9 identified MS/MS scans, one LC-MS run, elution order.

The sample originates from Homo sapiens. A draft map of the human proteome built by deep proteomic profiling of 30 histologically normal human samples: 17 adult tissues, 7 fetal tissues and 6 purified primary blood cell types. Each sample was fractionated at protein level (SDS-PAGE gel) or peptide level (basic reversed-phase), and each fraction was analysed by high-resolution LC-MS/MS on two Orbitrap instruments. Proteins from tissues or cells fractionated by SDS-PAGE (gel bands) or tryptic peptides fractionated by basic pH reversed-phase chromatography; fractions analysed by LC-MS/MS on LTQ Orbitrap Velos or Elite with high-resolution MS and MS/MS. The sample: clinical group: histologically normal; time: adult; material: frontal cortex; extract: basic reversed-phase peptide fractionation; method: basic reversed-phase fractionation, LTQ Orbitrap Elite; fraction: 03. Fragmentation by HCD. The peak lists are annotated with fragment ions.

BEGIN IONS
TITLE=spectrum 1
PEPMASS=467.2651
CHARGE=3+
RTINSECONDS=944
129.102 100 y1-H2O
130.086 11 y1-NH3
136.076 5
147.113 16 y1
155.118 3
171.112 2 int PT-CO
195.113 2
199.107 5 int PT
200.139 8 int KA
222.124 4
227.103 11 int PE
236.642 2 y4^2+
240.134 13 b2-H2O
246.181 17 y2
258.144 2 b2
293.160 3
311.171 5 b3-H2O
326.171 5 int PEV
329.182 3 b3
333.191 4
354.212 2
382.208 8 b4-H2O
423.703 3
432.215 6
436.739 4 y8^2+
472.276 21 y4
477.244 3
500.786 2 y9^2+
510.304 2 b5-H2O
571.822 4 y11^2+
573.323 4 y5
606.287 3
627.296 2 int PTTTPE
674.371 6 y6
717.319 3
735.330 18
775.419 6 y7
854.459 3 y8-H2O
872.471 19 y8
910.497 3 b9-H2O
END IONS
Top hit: EKAAKPTTTPEVK (very strong)
Precursor error: +1.2 ppm
Source protein: Microtubule-associated protein 1B (MAP1B, P46821)

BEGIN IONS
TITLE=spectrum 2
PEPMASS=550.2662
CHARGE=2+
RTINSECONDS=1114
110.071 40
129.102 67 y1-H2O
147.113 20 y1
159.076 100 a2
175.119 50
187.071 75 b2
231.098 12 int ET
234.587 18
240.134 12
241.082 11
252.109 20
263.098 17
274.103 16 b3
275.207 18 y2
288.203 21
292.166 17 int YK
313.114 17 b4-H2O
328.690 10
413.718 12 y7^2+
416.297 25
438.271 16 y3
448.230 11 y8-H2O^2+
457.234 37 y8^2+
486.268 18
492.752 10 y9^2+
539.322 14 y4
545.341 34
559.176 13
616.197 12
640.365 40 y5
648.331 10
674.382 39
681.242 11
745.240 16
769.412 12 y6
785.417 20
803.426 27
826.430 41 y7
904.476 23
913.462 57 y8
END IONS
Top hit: DASGETTYKK (very strong)
Precursor error: -1.3 ppm
Source protein: Phosphatidylinositol 4-phosphate 5-kinase type-1 gamma (PIP5K1C, O60331)

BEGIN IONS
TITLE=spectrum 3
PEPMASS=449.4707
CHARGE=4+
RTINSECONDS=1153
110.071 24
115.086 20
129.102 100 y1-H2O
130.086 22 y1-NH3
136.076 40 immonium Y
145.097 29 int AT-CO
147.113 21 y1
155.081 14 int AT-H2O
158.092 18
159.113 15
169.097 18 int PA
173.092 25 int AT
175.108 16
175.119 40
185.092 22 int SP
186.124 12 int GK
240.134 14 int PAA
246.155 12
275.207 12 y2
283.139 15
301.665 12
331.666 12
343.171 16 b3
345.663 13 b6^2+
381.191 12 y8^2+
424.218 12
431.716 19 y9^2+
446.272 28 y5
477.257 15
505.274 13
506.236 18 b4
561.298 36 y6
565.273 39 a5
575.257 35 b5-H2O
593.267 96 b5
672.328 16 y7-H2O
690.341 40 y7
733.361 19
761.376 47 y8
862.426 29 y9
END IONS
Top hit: GREYSPAATTAEN[+0.9840]GGGKK (very strong)
Precursor error: -0.4 ppm
Source protein: Sodium/potassium-transporting ATPase subunit alpha-2 (ATP1A2, P50993)

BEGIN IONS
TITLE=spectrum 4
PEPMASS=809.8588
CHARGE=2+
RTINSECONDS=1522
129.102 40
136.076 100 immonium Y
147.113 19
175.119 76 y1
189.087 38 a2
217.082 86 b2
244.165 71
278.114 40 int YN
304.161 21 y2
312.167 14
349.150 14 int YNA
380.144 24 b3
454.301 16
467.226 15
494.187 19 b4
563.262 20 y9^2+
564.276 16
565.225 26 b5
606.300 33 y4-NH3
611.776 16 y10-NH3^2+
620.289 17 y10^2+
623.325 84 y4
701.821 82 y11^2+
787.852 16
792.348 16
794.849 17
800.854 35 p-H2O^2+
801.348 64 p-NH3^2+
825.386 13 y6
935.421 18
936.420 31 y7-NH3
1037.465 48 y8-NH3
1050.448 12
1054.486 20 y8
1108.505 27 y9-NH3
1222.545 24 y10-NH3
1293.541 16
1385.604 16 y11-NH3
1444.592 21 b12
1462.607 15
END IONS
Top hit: SEYNATQSDYRER (very strong)
Precursor error: +0.7 ppm
Source protein: Syntaxin-1A (STX1A, Q16623)

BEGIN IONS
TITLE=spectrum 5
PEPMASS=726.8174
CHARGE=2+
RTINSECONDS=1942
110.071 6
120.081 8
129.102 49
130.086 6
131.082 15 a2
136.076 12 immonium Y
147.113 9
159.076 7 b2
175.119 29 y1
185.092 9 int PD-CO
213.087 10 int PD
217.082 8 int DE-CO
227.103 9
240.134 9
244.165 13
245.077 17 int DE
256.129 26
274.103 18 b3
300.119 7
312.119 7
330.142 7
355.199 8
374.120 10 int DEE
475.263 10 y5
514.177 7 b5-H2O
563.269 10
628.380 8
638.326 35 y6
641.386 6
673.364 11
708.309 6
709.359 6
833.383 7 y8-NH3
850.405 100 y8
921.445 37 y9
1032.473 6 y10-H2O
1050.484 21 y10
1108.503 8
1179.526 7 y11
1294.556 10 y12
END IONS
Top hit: SADEEAPDYGSGVR (very strong)
Precursor error: +2.6 ppm
Source protein: Kinesin-like protein KIF1A (KIF1A, Q12756)

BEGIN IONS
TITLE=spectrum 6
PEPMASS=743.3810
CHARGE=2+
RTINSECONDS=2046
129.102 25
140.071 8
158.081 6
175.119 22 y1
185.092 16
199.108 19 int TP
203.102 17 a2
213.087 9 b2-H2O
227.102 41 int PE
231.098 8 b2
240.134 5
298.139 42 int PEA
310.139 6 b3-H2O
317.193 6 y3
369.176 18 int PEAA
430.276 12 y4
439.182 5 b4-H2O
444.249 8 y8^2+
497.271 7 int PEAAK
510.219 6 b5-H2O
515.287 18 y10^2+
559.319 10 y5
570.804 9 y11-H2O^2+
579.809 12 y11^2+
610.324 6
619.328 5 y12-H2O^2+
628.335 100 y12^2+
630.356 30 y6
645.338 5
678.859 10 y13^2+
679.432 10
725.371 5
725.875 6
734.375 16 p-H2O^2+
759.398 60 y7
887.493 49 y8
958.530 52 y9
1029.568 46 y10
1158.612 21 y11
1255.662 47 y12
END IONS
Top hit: Q[+0.9840]TPEAAKEAELAAR (very strong)
Precursor error: +0.2 ppm
Source protein: Protein NDRG2 (NDRG2, Q9UN36)

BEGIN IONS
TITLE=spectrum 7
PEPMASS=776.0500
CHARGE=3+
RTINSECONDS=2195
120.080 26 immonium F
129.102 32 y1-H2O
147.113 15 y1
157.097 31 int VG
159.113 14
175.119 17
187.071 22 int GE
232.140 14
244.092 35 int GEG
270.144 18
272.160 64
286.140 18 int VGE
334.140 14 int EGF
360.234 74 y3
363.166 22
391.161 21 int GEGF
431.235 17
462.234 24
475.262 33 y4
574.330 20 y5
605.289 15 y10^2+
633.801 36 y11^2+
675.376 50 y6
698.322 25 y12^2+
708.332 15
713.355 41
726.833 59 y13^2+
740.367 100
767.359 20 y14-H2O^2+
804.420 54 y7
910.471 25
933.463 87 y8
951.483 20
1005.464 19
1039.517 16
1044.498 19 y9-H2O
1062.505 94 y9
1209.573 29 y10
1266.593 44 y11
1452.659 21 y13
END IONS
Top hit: [+42.0106]-TEINFKVGEGFEEETVDGRK (strong)
Precursor error: +6.7 ppm
Source protein: Cellular retinoic acid-binding protein 1 (CRABP1, P29762)

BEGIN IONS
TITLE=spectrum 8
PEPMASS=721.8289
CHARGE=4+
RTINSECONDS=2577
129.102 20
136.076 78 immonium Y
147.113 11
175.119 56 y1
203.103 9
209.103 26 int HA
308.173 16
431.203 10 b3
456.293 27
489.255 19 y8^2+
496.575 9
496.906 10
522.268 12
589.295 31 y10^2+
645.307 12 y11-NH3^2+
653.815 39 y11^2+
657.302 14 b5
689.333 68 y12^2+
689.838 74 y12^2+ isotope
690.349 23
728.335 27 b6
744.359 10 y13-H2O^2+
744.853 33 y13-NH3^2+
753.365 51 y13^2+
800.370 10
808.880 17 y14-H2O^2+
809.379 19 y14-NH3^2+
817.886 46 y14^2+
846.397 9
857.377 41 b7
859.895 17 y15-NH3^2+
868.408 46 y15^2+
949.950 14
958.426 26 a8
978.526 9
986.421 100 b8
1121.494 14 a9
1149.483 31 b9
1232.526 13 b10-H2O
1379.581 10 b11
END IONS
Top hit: [-17.0265]-QYRPEAEEYTEQAEAEHAEATHRR (very strong)
Precursor error: +2.0 ppm
Source protein: Amyloid-beta A4 precursor protein-binding family A member 1 (APBA1, Q02410)

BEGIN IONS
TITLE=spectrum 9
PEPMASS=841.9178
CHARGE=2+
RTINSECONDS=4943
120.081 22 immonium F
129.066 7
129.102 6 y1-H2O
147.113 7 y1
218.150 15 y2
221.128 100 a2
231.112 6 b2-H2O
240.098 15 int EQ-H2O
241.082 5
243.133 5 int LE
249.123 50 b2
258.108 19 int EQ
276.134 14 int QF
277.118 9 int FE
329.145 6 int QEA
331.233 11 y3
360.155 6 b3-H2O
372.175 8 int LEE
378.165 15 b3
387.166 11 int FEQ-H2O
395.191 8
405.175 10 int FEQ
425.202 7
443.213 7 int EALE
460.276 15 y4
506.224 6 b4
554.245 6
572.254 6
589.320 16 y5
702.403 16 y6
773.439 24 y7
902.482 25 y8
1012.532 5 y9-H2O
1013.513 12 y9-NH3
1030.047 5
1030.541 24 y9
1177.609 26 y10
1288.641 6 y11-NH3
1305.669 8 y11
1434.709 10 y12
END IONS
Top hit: TFEQFQEALEELAK (very strong)
Precursor error: +0.7 ppm
Source protein: Tubulin polymerization-promoting protein (TPPP, O94811)